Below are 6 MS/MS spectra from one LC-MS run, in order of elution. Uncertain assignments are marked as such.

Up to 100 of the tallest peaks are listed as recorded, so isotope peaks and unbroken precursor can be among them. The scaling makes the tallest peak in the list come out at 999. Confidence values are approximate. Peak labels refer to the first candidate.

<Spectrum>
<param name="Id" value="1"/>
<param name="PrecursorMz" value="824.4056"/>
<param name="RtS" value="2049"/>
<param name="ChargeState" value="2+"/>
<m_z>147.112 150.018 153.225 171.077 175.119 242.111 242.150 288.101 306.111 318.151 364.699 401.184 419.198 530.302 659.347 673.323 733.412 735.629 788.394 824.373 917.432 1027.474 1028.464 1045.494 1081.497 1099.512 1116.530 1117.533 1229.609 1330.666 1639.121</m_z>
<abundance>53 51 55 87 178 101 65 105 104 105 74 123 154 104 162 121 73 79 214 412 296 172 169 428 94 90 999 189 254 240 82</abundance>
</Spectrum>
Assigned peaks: no assignments
Plausible peptides: none found

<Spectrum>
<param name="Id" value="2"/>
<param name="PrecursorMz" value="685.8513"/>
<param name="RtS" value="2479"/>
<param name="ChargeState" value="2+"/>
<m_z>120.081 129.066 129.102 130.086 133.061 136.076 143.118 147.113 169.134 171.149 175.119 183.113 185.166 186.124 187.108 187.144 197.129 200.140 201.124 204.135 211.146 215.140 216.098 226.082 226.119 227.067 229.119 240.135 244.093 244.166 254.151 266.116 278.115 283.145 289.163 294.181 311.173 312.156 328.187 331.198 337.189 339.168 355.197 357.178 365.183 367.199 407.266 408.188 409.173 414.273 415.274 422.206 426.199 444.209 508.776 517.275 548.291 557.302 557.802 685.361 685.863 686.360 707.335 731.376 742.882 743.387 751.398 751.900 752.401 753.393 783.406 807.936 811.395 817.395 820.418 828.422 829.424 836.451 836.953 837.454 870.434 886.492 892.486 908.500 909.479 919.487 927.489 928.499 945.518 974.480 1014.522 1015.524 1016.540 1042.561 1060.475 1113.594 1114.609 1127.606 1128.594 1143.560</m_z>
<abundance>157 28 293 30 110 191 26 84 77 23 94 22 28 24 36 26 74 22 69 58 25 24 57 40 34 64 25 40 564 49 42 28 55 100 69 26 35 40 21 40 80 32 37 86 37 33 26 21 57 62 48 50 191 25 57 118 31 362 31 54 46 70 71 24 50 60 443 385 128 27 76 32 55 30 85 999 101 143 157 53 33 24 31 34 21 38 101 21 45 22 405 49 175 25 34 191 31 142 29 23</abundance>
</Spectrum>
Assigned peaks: no assignments
Plausible peptides: unassigned

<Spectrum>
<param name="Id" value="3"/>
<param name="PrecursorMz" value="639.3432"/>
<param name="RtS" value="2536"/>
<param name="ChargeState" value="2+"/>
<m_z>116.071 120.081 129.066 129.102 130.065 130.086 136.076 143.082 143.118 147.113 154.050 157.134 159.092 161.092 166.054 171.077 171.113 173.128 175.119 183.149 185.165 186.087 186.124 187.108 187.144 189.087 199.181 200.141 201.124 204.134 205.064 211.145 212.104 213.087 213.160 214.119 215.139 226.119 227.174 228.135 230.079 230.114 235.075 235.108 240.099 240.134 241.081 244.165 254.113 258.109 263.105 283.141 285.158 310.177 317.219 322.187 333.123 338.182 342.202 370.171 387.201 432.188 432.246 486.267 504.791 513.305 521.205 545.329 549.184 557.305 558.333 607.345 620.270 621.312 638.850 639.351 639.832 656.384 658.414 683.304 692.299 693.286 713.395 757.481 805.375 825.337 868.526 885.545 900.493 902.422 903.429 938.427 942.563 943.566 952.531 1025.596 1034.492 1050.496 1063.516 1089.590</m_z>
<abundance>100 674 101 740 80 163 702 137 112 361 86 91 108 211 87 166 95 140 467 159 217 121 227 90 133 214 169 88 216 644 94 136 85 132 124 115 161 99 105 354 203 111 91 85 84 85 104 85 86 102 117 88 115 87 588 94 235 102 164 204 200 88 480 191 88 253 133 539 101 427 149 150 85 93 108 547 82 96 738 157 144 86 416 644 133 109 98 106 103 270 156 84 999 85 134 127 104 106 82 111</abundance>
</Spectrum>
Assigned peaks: no assignments
Plausible peptides: not identified

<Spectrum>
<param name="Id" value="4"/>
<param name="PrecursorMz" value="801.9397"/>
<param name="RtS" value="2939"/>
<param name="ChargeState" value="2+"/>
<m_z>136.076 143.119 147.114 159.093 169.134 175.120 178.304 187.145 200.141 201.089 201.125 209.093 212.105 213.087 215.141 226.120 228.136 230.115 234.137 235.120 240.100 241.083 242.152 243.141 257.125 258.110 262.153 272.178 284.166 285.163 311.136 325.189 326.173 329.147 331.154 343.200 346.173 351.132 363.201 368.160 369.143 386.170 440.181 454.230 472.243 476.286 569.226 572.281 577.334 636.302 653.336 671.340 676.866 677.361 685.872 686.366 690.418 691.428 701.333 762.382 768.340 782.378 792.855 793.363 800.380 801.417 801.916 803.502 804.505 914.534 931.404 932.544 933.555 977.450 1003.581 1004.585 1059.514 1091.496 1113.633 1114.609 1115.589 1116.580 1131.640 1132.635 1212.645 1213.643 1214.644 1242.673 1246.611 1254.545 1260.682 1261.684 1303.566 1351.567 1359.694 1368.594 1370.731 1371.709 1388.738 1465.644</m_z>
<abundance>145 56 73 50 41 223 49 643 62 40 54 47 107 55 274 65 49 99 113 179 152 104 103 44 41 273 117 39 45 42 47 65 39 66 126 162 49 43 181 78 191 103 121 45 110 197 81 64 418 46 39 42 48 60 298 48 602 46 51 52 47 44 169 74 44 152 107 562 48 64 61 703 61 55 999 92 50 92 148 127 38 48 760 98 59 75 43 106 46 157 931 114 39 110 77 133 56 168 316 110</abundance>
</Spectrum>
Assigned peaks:
175.120,y1
262.153,y2
363.201,y3
476.286,y4
577.334,y5
690.418,y6
932.544,y8
1003.581,y9
1131.640,y10
1260.682,y11
1388.738,y12
215.141,b2
343.200,b3
472.243,b4
671.340,b6
346.173,y3-17
914.534,y8-18
1113.633,y10-18
1114.609,y10-17
1242.673,y11-18
1370.731,y12-18
1371.709,y12-17
685.872,y12-18^2
325.189,b3-18
326.173,b3-17
454.230,b4-18
653.336,b6-18
187.145,a2
230.115,int. QE-28
240.100,int. QE-18
242.152,int. LQ
258.110,int. QE
311.136,int. EQA-18
329.147,int. EQA
368.160,int. QEQ-18
386.170,int. QEQ
933.555,y8 M+1
1004.585,y9 M+1
1132.635,y10 M+1
1261.684,y11 M+1
Plausible peptides: {"TLQEQAE(+14.02)VLTLTSR": 0.85}
Backbone bonds with an ion: 11 of 13

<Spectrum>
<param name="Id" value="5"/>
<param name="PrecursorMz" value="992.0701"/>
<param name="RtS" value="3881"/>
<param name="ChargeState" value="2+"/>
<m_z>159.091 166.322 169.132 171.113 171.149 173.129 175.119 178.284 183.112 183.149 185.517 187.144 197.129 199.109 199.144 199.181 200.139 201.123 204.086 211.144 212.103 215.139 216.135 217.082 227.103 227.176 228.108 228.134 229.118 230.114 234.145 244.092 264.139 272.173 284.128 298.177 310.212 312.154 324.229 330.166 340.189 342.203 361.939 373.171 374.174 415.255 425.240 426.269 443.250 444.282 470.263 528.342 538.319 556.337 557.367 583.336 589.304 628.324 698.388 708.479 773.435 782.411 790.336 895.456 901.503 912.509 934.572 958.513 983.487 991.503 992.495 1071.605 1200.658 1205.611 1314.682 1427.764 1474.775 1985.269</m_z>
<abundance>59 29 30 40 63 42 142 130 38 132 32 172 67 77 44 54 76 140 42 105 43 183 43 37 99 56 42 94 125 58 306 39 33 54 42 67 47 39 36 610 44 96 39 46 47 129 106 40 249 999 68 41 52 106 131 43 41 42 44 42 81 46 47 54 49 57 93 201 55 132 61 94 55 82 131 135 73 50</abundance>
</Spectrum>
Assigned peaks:
234.145,y2
444.282,y4
557.367,y5
773.435,y7
901.503,y8
958.513,y9
1071.605,y10
1200.658,y11
1314.682,y12
1427.764,y13
215.139,b2
330.166,b3
443.250,b4
556.337,b5
912.509,b8
216.135,y2-18
426.269,y4-18
197.129,b2-18
312.154,b3-18
425.240,b4-18
538.319,b5-18
187.144,a2
415.255,a4
528.342,a5
171.113,int. IG
173.129,int. IS-28
183.112,int. IS-18
183.149,int. IP-28
199.181,int. II-28
200.139,int. LN-28
201.123,int. IS
211.144,int. IP
212.103,int. QT-18
217.082,int. TN(+0.98)
227.176,int. II
228.134,int. LN
229.118,int. LD
230.114,int. QT
244.092,int. NE
298.177,int. PIS
324.229,int. IPI
342.203,int. LDI
470.263,int. ILNE
Plausible peptides: {"TLDIILNEIGQTN(+0.98)IPISK": 0.90}
Backbone bonds with an ion: 13 of 17

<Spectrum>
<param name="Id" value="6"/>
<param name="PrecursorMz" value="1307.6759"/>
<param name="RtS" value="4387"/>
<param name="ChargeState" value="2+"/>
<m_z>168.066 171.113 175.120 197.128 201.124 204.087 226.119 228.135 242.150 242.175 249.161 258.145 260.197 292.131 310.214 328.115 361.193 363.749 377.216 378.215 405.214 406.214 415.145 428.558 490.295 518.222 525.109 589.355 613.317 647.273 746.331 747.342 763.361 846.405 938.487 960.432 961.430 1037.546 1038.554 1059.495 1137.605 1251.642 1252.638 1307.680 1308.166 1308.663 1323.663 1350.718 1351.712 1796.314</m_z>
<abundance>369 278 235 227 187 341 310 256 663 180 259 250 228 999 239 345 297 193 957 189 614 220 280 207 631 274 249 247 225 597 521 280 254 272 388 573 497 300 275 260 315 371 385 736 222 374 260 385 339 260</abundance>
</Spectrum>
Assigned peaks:
490.295,y4
589.355,y5
938.487,y8
1037.546,y9
1251.642,y11
1350.718,y12
171.113,b2
242.150,b3
405.214,b4
258.145,y2-18
377.216,a4
226.119,int. PGA
292.131,int. GAY
518.222,int. PGAYE
406.214,b4 M+1
1038.554,y9 M+1
1252.638,y11 M+1
1351.712,y12 M+1
Plausible peptides: {"IGAYLPGAYEEVVDVVDAYVLTEK isolated at M+1": 0.90}
Backbone bonds with an ion: 9 of 23

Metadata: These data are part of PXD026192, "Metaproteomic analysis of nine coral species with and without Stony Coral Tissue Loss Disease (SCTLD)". Experimental condition: organism: Pseudodiploria strigosa; material: coral nubbin (tissue with skeleton). Proteolytic enzyme: trypsin. Acquisition was done on Orbitrap Fusion Lumos.